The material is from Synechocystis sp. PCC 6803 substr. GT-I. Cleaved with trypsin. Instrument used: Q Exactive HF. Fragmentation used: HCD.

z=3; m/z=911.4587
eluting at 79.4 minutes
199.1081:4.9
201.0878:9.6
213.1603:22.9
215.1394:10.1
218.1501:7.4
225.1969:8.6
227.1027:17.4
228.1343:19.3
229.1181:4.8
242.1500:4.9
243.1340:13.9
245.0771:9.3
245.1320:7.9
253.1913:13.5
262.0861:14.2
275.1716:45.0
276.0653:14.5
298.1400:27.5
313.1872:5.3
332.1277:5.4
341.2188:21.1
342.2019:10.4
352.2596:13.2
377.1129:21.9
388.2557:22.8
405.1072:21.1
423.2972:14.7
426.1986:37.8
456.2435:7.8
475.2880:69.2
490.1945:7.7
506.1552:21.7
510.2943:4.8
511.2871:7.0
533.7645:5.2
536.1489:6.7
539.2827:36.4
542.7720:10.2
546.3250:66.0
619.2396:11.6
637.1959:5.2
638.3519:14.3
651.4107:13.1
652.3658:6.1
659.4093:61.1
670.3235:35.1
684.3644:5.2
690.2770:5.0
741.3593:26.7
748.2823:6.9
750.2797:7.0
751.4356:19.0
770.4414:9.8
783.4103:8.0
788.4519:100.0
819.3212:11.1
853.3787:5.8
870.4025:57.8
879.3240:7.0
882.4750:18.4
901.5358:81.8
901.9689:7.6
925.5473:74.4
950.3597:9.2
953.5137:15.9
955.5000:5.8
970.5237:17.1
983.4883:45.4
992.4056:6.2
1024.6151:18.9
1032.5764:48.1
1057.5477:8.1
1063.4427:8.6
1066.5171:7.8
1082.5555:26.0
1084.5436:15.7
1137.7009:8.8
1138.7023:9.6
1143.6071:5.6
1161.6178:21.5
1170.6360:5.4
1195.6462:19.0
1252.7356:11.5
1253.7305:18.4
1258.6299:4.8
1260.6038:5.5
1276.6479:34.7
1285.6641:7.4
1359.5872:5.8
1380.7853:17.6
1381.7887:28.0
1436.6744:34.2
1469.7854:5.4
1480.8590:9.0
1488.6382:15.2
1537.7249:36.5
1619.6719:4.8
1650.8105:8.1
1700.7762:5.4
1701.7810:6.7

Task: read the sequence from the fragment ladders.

Since the precursor at m/z 911.4587 has charge 3+, its neutral mass is 2731.354 Da.

y ions: C-terminus first, starting mass water plus a proton (19.018):
y2 218.1501: +199.1323 = possibly A + K (order not shown)
y3 275.1716: +57.0215 = G
y4 388.2557: +113.0841 = L/I
y5 475.2880: +87.0323 = S
y6 546.3250: +71.0370 = A
y7 659.4093: +113.0843 = L/I
y8 788.4519: +129.0426 = E
y9 901.5358: +113.0839 = L/I
y10 1032.5764: +131.0406 = M
y11 1161.6178: +129.0414 = E
y12 1276.6479: +115.0301 = D
y13 1436.6744: +160.0265 = C(+57.02)
y14 1537.7249: +101.0505 = T
y15 1650.8105: +113.0856 = L/I
From: last y ion; to: whole peptide (MH+); difference: 1081.55 = residues left unassigned

Starting from a proton (1.007), the b series reads from the N-terminus:
b2 213.1603: +212.1530 = possibly L/I + V (order not shown)
b 510.2943: +297.1340 = residues left unassigned
b 638.3519: +128.0576 = Q
b 751.4356: +113.0837 = L/I
b 882.4750: +131.0394 = M
b 953.5137: +71.0387 = A
b 1082.5555: +129.0418 = E
b 1195.6462: +113.0907 = L/I
b 1700.7762: +505.1300 = residues left unassigned

So far the sequence reads {212.1530}{297.1340}QLMAELTC(cam)DEMLELASLG{199.1323}, with masses in place of the unread parts. Read L as L or I.

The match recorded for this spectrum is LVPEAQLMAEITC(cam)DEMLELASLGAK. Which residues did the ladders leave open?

212.1530 Da is LV, whose residues add up to 212.152.
297.1340 Da is PEA, whose residues add up to 297.132.
199.1323 Da is AK, whose residues add up to 199.132.
Its calculated mass is 2731.348 Da, and the precursor gives 2731.354.

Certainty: confident
Assignments: int PE-28 = 199.1081; int EA = 201.0878; b2 = 213.1603; int IT = 215.1394; y2 = 218.1501; int PE = 227.1027; int QL = 242.1500; int EI = 243.1340; int DE = 245.0771; int LM = 245.1320; int TC(cam) = 262.0861; y3 = 275.1716; int C(cam)D = 276.0653; int PEA = 298.1400; int AQL = 313.1872; int MAE = 332.1277; int TC(cam)D = 377.1129; y4 = 388.2557; int C(cam)DE = 405.1072; int PEAQ = 426.1986; y5 = 475.2880; int ITC(cam)D = 490.1945; int TC(cam)DE = 506.1552; b5 = 510.2943; int C(cam)DEM = 536.1489; int PEAQL = 539.2827; y6 = 546.3250; b6 = 638.3519; y7 = 659.4093; int PEAQLM = 670.3235; b7 = 751.4356; y8-18 = 770.4414; y8 = 788.4519; b8 = 882.4750; y9 = 901.5358; b9 = 953.5137; y10 = 1032.5764; b10 = 1082.5555; y11-18 = 1143.6071; y11 = 1161.6178; b11 = 1195.6462; y12-18 = 1258.6299; y23^2+ = 1260.6038; y12 = 1276.6479; y13 = 1436.6744; y14 = 1537.7249; y15 = 1650.8105; b15 = 1700.7762; b15 13C = 1701.7810